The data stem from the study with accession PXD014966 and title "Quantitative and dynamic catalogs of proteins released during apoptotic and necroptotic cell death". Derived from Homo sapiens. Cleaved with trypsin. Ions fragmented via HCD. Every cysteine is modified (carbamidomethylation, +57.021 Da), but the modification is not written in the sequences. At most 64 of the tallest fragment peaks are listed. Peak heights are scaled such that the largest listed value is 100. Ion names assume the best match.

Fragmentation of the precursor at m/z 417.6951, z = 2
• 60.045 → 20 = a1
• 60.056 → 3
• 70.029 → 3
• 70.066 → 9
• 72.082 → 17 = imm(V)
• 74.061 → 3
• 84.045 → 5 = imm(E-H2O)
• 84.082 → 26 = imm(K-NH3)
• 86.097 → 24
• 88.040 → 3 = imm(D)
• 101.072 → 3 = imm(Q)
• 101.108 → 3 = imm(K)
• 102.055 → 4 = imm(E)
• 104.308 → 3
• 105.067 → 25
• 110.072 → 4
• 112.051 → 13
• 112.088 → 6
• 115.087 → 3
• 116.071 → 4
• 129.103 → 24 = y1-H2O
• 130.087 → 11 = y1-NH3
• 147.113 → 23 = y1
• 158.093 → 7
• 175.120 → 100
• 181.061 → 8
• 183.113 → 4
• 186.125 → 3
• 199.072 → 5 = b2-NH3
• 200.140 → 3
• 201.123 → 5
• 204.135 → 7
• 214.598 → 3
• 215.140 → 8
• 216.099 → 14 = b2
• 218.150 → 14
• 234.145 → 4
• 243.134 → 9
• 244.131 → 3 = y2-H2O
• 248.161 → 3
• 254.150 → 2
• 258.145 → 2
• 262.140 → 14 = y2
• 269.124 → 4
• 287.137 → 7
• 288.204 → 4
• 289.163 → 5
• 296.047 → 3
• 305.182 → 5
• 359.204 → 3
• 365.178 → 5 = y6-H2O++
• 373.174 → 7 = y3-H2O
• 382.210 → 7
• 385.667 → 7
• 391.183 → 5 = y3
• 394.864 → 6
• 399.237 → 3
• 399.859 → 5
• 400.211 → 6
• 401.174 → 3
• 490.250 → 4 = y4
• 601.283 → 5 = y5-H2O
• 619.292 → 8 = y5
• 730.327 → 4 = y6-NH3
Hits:
#1 SQEVEDK	0.99
Modified residues: none
Chemical formula: C33H55N9O16
Calculated monoisotopic mass: 833.3767 Da
Mass error: -1.2 ppm
Share of listed intensity explained: 38%
Backbone bonds with an ion: 5 of 6
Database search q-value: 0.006
Neutral mass: 833.376 Da